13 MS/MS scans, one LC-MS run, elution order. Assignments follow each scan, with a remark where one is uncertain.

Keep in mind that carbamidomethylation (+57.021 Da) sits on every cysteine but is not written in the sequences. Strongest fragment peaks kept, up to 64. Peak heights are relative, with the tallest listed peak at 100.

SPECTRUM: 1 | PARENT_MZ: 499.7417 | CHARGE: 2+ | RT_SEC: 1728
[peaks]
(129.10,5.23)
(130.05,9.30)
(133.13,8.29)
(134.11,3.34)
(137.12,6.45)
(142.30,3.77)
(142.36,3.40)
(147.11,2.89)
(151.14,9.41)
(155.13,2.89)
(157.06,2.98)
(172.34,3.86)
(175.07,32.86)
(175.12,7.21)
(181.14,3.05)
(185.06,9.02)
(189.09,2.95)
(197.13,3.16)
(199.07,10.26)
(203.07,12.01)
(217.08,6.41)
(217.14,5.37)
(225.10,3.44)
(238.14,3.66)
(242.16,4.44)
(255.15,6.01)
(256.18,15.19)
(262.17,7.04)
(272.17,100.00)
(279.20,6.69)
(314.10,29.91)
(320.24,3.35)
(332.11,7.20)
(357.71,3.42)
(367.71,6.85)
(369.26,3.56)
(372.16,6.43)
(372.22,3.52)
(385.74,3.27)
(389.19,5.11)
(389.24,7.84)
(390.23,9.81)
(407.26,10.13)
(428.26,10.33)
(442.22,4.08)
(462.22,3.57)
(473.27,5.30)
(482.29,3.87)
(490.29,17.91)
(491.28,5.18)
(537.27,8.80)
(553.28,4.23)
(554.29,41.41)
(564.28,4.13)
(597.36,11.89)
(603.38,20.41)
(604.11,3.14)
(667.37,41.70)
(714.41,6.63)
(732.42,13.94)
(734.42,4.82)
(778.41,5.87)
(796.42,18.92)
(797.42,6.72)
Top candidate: DSEIM(+15.99)QQK(+4.03)
Match probability: 0.99
Not ruled out: none in contention
Share of listed intensity explained: 55%
Ions assigned: 667.37 -> y5; 554.29 -> y4; 175.07 -> a2; 314.10 -> b3-H2O; 603.38 -> y5-CH4SO; 796.42 -> y6; 490.29 -> y4-CH4SO; 732.42 -> y6-CH4SO; 203.07 -> b2; 199.07 -> int. SE-H2O; 407.26 -> y3; 390.23 -> y3-NH3; 151.14 -> y1; 185.06 -> b2-H2O; 537.27 -> y4-NH3; 133.13 -> y1-H2O; 389.24 -> y3-H2O; 332.11 -> b3; 262.17 -> y2-NH3; 279.20 -> y2; 217.08 -> int. SE; 778.41 -> y6-H2O; 389.19 -> int. IM(+15.99)Q; 442.22 -> y7^2; 134.11 -> y1-NH3; 189.09 -> int. SE-CO

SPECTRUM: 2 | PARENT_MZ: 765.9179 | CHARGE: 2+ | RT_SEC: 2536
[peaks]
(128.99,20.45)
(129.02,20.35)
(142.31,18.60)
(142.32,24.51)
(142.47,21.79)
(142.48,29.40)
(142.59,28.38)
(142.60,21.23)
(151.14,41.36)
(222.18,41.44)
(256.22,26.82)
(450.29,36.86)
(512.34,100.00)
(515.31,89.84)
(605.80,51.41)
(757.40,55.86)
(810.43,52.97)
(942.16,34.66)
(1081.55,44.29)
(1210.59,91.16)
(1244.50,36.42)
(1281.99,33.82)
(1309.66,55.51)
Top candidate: R(+6.02)K(+4.03)GDEVDGVDEVAK(+4.03)
Match probability: 0.80
Not ruled out: something unlisted (confidence 0.20)
Ions assigned: 1210.59 -> b11; 757.40 -> p-NH3^2; 1309.66 -> b12; 810.43 -> b7; 605.80 -> b11^2; 1081.55 -> b10; 222.18 -> y2; 151.14 -> y1; 450.29 -> y4

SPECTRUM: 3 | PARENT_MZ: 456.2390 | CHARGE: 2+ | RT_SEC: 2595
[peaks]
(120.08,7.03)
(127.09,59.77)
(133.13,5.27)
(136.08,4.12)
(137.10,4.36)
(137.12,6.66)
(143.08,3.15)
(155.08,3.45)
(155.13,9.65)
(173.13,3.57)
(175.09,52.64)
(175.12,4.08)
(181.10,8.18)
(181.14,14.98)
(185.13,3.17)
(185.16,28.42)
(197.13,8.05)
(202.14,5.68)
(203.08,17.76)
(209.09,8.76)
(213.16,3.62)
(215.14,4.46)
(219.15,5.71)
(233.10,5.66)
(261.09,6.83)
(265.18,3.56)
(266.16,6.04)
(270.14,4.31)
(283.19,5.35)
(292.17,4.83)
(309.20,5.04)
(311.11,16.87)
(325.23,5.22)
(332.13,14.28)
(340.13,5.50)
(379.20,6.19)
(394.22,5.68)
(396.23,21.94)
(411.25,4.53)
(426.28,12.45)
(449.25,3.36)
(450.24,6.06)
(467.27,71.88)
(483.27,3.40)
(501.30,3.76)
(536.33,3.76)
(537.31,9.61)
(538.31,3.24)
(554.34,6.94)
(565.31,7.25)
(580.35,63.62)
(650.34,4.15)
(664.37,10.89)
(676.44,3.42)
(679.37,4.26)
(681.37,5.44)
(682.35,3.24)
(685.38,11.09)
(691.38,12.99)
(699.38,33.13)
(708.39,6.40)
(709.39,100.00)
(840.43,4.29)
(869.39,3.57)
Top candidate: AMEIASQR(+6.02)
Match probability: 0.99
Not ruled out: none in contention
Share of listed intensity explained: 52%
Ions assigned: 709.39 -> y6; 467.27 -> y4; 580.35 -> y5; 175.09 -> a2; 396.23 -> y3; 203.08 -> b2; 181.14 -> y1; 332.13 -> b3; 691.38 -> y6-H2O; 261.09 -> int. ME; 379.20 -> y3-NH3; 450.24 -> y4-NH3; 233.10 -> int. ME-CO; 309.20 -> y2; 292.17 -> y2-NH3; 840.43 -> y7; 449.25 -> y4-H2O; 185.13 -> int. IA

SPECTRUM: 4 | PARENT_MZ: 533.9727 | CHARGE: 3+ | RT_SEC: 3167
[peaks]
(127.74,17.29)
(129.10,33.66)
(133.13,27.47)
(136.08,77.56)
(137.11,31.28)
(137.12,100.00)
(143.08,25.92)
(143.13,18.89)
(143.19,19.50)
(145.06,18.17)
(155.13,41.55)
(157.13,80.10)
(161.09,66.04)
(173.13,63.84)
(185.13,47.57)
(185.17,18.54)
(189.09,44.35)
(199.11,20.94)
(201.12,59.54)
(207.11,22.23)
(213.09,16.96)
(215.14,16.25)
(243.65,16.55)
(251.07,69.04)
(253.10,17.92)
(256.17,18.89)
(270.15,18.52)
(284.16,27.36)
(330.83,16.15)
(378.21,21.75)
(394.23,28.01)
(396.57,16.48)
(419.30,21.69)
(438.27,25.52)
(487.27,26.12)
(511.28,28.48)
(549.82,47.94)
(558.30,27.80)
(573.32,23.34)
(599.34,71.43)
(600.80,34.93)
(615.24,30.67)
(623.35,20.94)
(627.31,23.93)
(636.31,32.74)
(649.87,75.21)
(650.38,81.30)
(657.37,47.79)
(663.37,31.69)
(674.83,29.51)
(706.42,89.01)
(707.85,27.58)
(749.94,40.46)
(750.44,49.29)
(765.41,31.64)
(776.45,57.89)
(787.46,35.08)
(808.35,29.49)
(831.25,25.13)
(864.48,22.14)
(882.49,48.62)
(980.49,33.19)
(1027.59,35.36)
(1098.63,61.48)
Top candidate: TSLTVADK(+8.01)IEDQK(+8.01)K(+8.01)
Match probability: 0.99
Not ruled out: none in contention
Share of listed intensity explained: 40%
Ions assigned: 137.12 -> y1-H2O; 706.42 -> y12^2; 650.38 -> y11^2 isotope; 649.87 -> y11^2; 599.34 -> y10^2; 161.09 -> a2; 1098.63 -> y9; 776.45 -> y6; 750.44 -> y13^2 isotope; 549.82 -> y9^2; 189.09 -> b2; 155.13 -> y1; 749.94 -> y13^2; 1027.59 -> y8; 663.37 -> y5; 284.16 -> b3-H2O; 573.32 -> b6; 419.30 -> y3

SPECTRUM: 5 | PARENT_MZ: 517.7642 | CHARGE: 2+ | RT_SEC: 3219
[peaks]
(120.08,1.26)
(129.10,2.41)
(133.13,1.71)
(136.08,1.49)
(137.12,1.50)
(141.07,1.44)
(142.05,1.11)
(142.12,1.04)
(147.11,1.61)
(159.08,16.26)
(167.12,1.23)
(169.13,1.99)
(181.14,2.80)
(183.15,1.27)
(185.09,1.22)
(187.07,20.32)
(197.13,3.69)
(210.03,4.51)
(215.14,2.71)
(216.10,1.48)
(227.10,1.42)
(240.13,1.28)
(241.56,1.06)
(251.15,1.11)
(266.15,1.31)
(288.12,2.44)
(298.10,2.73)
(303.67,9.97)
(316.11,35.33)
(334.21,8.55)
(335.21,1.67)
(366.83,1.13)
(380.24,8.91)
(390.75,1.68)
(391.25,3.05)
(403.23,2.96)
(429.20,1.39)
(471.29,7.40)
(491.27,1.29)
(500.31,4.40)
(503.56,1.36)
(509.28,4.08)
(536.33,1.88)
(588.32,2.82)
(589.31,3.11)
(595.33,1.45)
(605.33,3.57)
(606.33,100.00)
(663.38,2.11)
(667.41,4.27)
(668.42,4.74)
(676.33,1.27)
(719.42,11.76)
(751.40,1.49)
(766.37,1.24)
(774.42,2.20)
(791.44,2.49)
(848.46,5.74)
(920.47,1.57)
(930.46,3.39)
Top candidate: DAEIPEGAAR(+6.02)
Match probability: 0.99
Not ruled out: none in contention
Share of listed intensity explained: 70%
Ions assigned: 606.33 -> y6; 316.11 -> b3; 187.07 -> b2; 159.08 -> a2; 719.42 -> y7; 303.67 -> y6^2; 380.24 -> y4; 848.46 -> y8; 509.28 -> y5; 589.31 -> y6-NH3; 588.32 -> y6-H2O; 181.14 -> y1; 298.10 -> b3-H2O; 288.12 -> a3; 227.10 -> int. PE; 429.20 -> b4; 491.27 -> y5-H2O

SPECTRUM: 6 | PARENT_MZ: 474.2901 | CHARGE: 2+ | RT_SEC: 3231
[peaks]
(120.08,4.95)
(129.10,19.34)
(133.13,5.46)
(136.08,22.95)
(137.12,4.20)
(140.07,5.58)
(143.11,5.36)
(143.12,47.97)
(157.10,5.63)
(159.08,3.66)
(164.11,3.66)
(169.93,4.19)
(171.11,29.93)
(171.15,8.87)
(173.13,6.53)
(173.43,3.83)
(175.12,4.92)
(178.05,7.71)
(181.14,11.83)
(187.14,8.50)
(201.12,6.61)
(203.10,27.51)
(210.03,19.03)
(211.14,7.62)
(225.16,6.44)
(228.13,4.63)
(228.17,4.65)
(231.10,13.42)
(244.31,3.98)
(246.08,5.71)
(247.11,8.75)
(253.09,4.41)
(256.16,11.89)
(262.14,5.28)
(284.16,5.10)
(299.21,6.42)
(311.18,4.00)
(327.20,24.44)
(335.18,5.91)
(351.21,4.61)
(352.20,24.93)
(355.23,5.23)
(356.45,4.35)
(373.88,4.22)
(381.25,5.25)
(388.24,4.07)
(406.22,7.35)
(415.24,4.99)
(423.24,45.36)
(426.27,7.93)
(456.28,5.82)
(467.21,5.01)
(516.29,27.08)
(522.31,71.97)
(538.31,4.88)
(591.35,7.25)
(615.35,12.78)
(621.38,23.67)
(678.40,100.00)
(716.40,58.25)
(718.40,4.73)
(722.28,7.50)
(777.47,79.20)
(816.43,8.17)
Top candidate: AVVGVVAGGGR(+6.02)
Match probability: 0.99
Not ruled out: none in contention
Share of listed intensity explained: 58%
Ions assigned: 678.40 -> y8; 777.47 -> y9; 522.31 -> y6; 143.12 -> a2; 423.24 -> y5; 171.11 -> b2; 352.20 -> y4; 327.20 -> b4; 621.38 -> y7; 129.10 -> int. VG-CO; 256.16 -> int. VVG; 181.14 -> y1; 426.27 -> b5; 406.22 -> y5-NH3; 299.21 -> a4; 335.18 -> y4-NH3; 157.10 -> int. VG; 355.23 -> int. VVGV; 228.13 -> int. VAG; 164.11 -> y1-NH3

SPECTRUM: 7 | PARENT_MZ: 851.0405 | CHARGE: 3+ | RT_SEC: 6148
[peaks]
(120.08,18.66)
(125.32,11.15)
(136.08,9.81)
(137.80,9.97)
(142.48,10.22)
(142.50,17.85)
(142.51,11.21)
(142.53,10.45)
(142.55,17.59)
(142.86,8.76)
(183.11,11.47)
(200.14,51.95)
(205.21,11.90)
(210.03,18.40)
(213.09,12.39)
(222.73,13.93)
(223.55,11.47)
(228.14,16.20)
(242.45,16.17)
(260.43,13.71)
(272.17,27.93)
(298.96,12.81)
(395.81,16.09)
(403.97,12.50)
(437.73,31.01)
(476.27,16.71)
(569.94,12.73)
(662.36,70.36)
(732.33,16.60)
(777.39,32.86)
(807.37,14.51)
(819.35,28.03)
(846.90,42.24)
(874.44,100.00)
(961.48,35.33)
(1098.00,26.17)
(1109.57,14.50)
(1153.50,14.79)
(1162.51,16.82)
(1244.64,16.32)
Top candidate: NLEDEEEPKDEDFSPDGGYIPR
Match probability: 0.90
Not ruled out: none in contention
Share of listed intensity explained: 54%
Ions assigned: 874.44 -> y8; 662.36 -> y6; 200.14 -> a2; 846.90 -> y15^2; 961.48 -> y9; 777.39 -> y7; 437.73 -> y8^2; 272.17 -> y2; 120.08 -> immonium F; 1162.51 -> y20^2; 228.14 -> b2; 1153.50 -> y20-H2O^2; 136.08 -> immonium Y

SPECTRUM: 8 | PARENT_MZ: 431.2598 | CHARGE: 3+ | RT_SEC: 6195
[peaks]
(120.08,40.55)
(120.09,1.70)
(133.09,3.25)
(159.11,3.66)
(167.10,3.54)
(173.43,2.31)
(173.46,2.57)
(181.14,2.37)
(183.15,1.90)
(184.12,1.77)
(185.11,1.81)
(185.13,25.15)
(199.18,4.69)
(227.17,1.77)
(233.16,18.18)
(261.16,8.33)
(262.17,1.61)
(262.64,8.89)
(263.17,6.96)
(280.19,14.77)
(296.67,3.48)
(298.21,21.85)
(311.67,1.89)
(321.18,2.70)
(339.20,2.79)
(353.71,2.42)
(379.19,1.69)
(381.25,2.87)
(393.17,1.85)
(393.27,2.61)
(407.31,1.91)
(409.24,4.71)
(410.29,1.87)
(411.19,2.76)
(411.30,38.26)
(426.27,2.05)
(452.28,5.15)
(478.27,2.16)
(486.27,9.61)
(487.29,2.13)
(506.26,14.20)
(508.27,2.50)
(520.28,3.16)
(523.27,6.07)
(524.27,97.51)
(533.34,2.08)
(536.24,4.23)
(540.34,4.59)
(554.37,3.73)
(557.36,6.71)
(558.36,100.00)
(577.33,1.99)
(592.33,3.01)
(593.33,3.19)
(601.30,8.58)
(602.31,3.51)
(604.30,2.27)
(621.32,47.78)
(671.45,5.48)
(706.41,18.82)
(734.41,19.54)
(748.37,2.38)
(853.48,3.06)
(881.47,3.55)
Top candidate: IR(+10.01)EDPLFIIR(+10.01)
Match probability: 0.99
Not ruled out: none in contention
Share of listed intensity explained: 77%
Ions assigned: 558.36 -> y4; 524.27 -> b4; 621.32 -> b5; 120.08 -> immonium F; 411.30 -> y3; 185.13 -> y1; 298.21 -> y2; 734.41 -> b6; 706.41 -> a6; 233.16 -> int. LF-CO; 506.26 -> b4-H2O; 262.64 -> b4^2; 261.16 -> int. LF; 263.17 -> b2-NH3; 671.45 -> y5; 409.24 -> b3; 881.47 -> b7; 853.48 -> a7; 381.25 -> a3; 411.19 -> int. R(+10.01)ED; 604.30 -> b5-NH3

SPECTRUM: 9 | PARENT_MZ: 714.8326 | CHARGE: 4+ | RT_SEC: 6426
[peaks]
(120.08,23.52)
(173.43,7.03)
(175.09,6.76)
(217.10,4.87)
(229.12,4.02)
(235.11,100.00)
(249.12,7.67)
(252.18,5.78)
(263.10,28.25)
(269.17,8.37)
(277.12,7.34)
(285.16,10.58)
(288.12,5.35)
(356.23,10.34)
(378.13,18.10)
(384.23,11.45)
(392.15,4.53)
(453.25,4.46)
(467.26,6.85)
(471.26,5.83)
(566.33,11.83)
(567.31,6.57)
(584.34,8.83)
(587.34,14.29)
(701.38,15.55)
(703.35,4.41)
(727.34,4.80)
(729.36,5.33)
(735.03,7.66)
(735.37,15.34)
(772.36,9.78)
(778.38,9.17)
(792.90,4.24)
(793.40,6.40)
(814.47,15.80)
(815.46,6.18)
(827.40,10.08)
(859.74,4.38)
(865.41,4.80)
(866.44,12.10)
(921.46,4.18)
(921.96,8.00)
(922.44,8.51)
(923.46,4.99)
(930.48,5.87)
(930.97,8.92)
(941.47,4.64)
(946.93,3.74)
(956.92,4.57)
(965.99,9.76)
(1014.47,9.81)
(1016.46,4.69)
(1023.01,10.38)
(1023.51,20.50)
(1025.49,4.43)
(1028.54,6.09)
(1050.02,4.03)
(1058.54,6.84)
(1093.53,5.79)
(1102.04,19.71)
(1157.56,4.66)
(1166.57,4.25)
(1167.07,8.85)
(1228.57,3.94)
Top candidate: DFDFESANAQFNK(+8.01)EEIDR(+10.01)EFHNK(+8.01)
Match probability: 0.99
Not ruled out: none in contention
Share of listed intensity explained: 58%
Ions assigned: 235.11 -> a2; 263.10 -> b2; 120.08 -> immonium F; 1023.51 -> y16^2 isotope; 1102.04 -> y18^2; 378.13 -> b3; 735.37 -> y18^3 isotope; 866.44 -> y13^2; 1023.01 -> y16^2; 965.99 -> y15^2; 1167.07 -> y19^2 isotope; 269.17 -> y2; 921.96 -> y14-NH3^2; 249.12 -> int. FE-CO; 735.03 -> y18^3; 277.12 -> int. FE; 1058.54 -> y17^2; 793.40 -> y12^2 isotope; 930.48 -> y14^2; 1093.53 -> y18-NH3^2; 288.12 -> int. ESA; 865.41 -> y21^3; 1157.56 -> y19-H2O^2; 392.15 -> int. DFE; 1166.57 -> y19^2; 792.90 -> y12^2; 921.46 -> y14-H2O^2; 1050.02 -> y17-NH3^2; 229.12 -> int. ID

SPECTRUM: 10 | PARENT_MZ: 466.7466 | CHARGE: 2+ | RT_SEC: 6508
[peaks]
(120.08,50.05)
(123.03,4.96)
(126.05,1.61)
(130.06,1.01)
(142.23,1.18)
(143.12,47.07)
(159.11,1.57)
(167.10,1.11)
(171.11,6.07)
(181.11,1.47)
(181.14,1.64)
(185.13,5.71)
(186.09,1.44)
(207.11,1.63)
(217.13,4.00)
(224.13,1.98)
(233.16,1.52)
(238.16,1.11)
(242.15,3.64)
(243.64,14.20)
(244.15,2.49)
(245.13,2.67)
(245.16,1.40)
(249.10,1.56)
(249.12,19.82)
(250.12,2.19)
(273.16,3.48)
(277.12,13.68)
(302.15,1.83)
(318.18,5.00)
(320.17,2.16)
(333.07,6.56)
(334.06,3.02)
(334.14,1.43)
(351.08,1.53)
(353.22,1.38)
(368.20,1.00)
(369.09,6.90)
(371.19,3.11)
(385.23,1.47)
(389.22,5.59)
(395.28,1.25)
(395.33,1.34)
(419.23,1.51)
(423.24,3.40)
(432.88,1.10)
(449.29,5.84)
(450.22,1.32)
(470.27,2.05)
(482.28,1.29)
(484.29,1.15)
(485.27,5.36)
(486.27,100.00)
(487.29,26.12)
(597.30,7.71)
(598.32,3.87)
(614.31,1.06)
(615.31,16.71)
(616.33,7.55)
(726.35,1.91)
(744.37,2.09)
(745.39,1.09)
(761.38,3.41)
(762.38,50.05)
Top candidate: GIFEPFGR(+10.01)
Match probability: 0.99
Not ruled out: none in contention
Share of listed intensity explained: 73%
Ions assigned: 486.27 -> y4; 120.08 -> immonium F; 762.38 -> y6; 143.12 -> a2; 249.12 -> int. FE-CO; 615.31 -> y5; 243.64 -> y4^2; 277.12 -> int. FE; 597.30 -> y5-H2O; 171.11 -> b2; 185.13 -> y1; 389.22 -> y3; 318.18 -> b3; 217.13 -> int. PF-CO; 242.15 -> y2; 245.13 -> int. PF; 744.37 -> y6-H2O; 302.15 -> int. PFG

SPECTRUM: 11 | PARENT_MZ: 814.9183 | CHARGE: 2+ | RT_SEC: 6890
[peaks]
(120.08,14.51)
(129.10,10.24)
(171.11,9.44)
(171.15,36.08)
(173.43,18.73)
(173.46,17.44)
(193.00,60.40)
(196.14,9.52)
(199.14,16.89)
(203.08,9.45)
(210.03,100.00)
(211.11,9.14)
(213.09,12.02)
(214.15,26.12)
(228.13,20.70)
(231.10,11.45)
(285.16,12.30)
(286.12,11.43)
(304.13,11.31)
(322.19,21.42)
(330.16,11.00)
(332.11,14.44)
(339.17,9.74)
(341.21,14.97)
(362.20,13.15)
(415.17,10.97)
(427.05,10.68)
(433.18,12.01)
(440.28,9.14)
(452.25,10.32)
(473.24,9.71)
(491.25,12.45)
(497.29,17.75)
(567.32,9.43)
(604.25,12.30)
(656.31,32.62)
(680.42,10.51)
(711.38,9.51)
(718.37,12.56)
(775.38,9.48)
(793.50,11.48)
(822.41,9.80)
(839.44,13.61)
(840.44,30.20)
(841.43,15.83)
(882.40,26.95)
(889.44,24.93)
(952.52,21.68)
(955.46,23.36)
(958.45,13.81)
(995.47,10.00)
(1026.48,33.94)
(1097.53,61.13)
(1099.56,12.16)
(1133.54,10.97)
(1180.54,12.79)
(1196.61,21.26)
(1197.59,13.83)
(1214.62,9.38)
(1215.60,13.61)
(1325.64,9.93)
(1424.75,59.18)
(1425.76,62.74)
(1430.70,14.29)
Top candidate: VVSEDFLQDVSASTK(+4.03)
Match probability: 0.90
Not ruled out: none in contention
Share of listed intensity explained: 19%
Ions assigned: 171.15 -> a2; 952.52 -> y9; 322.19 -> y3-NH3; 1196.61 -> y11-H2O; 497.29 -> y5; 199.14 -> b2; 120.08 -> immonium F; 1430.70 -> y13; 1197.59 -> y11-NH3; 839.44 -> y8; 1325.64 -> y12-H2O; 822.41 -> y8-NH3; 711.38 -> y7; 1214.62 -> y11

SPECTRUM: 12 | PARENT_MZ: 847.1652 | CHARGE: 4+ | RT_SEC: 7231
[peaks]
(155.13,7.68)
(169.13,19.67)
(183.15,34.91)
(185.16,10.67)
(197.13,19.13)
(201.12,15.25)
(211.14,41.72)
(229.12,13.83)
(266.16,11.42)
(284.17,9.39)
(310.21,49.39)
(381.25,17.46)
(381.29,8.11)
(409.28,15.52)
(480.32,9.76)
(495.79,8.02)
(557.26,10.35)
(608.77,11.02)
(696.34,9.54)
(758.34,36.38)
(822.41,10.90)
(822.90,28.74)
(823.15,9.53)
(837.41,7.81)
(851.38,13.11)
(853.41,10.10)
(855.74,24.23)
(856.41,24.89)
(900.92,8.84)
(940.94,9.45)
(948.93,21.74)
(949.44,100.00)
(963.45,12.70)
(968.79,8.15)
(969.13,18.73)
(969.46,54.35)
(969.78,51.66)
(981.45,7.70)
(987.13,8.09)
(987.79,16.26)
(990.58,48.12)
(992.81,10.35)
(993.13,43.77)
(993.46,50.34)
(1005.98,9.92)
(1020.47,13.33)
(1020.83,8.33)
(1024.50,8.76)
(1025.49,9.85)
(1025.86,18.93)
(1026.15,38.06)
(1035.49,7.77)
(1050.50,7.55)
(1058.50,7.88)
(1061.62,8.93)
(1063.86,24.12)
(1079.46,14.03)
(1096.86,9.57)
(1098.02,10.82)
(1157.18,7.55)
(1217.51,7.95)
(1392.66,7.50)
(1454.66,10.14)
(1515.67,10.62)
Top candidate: VPLVAPEDLR(+10.01)DDIIENAPTTHTEEYSGEEK(+8.01)
Match probability: 0.90
Not ruled out: none in contention
Share of listed intensity explained: 36%
Ions assigned: 969.46 -> y25^3; 310.21 -> b3; 993.13 -> y26^3; 1026.15 -> y27^3; 758.34 -> y13^2; 855.74 -> y22^3; 1063.86 -> y28^3; 169.13 -> a2; 197.13 -> b2; 381.25 -> int. PLVA; 409.28 -> b4; 1079.46 -> y9; 266.16 -> y2-H2O; 608.77 -> y10^2; 1515.67 -> y13; 557.26 -> y5; 480.32 -> b5; 284.17 -> y2; 155.13 -> y1

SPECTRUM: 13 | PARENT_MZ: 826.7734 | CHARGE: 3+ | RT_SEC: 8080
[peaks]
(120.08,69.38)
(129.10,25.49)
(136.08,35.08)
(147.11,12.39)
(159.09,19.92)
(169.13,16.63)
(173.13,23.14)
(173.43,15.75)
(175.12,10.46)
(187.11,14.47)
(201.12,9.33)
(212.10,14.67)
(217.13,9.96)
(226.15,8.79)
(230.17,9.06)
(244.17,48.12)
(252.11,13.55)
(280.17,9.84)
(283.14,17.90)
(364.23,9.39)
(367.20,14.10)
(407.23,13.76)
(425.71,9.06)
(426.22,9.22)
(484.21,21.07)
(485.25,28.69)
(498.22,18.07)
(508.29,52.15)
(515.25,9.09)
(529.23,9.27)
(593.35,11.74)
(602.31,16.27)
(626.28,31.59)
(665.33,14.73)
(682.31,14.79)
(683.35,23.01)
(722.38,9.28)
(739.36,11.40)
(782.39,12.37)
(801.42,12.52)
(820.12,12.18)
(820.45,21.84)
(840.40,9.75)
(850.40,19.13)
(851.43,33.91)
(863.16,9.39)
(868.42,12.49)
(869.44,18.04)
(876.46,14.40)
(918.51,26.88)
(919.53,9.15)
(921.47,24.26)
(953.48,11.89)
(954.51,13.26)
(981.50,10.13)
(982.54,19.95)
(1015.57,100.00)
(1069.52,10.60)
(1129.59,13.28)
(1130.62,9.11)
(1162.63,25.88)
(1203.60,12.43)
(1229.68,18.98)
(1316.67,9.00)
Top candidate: LHLSGIDANPNALFPPVEFPAPR(+6.02)
Match probability: 0.80
Not ruled out: something unlisted (confidence 0.20)
Ions assigned: 1015.57 -> y9; 120.08 -> immonium F; 508.29 -> b5; 918.51 -> y8; 1162.63 -> y10; 921.47 -> b9; 283.14 -> int. ANP; 602.31 -> b12^2; 1203.60 -> b12; 593.35 -> y5; 175.12 -> y3^2; 217.13 -> b4-H2O^2; 364.23 -> b3; 722.38 -> y13-NH3^2; 1316.67 -> b13

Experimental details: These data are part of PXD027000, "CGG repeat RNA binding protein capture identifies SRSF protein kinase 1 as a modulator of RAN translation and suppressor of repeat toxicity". Derived from Homo sapiens. Digestion enzyme: trypsin. Fragmentation: HCD; instrument: Orbitrap Fusion.